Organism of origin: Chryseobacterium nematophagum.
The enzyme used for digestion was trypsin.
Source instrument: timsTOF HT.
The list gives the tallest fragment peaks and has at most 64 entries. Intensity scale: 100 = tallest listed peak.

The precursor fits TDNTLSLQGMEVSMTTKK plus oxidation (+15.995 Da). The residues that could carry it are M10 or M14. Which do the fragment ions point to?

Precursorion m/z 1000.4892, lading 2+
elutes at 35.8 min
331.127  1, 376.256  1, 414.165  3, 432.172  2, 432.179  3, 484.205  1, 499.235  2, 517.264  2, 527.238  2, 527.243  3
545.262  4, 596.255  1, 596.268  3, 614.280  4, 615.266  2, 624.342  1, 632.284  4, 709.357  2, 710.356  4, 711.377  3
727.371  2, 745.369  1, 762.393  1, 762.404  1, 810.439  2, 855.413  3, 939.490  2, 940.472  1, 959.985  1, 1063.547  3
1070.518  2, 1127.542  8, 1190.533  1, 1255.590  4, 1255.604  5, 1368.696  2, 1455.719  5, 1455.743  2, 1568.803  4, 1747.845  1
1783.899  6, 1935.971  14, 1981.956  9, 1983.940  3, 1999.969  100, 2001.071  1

The ion evidence from y6 at 711.377, y7 at 810.439 and y8 at 939.490 matches a modified M14 and not a modification on M10. TDNTLSLQGMEVSM(ox)TTKK, modified at M14.

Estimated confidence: very strong
Matched peaks: b3 (331.127); y3 (376.256); b4-H2O (414.165); b4 (432.172); a5 (517.264); b5-H2O (527.243); b5 (545.262); b6-H2O (614.280); b6-NH3 (615.266); y5 (624.342); b6 (632.284); y6 (711.377); b7-H2O (727.371); b7 (745.369); y7 (810.439); b8-H2O (855.413); y8 (939.490); y10-CH4SO (1063.547); y9 (1070.518); y10 (1127.542); b11 (1190.533); y11 (1255.604); y12 (1368.696); y13 (1455.719); y14 (1568.803); y16 (1783.899); precursor (1999.969)